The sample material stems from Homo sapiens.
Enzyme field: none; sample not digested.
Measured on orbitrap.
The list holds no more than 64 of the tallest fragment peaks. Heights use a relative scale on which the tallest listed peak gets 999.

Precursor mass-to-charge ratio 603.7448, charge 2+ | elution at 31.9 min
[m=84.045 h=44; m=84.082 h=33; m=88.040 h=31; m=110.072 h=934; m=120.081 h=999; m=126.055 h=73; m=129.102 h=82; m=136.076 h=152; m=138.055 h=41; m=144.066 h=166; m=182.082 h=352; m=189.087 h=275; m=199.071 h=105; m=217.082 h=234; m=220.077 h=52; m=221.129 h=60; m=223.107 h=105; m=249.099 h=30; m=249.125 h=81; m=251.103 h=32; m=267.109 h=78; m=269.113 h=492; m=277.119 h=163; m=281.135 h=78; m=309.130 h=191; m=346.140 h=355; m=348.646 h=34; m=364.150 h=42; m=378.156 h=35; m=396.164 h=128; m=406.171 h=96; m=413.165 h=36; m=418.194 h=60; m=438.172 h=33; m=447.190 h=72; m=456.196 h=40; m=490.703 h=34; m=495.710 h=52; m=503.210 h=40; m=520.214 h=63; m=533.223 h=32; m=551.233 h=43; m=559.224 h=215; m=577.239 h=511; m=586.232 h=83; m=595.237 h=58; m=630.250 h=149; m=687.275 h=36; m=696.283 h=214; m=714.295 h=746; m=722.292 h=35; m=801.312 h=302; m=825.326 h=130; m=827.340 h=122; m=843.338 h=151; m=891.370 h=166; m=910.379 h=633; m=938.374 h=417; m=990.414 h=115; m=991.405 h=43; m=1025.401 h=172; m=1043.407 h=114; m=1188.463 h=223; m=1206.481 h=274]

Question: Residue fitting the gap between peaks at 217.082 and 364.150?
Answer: Taking the difference yields 147.068, in agreement with phenylalanine (F), residue mass 147.068.

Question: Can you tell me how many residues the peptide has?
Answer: Number of residues: 11.

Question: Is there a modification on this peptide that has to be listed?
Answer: No.

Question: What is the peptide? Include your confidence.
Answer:
  DTFEHGGGHSY [0.99]

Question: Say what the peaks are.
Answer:
84.05 imm. E-H2O
88.04 a_1+
110.07 imm. H
120.08 imm. F
136.08 imm. Y
182.08 y_1+
189.09 a_2+
199.07 b_2-H2O+
217.08 b_2+
221.13 int. TF-CO
249.10 int. EH-H2O
249.13 int. TF
251.10 y_2-H2O+
267.11 int. EH
269.11 y_2+
277.12 int. FE
309.13 int. HGGG
346.14 b_3-H2O+
348.65 y_7-H2O++
364.15 b_3+
406.17 y_3+
413.17 y_8-H2O++
495.71 y_9++
520.21 y_5+
559.22 y_6-H2O+
577.24 y_6+
595.24 parent-NH3++
630.25 b_5+
687.28 b_6+
696.28 y_7-H2O+
714.30 y_7+
801.31 b_8+
825.33 y_8-H2O+
843.34 y_8+
910.38 a_9+
938.37 b_9+
990.41 y_9+
1025.40 b_10+
1206.48 parent+

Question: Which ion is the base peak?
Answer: m/z 120.081 corresponds to imm. F, i.e. the immonium ion of phenylalanine.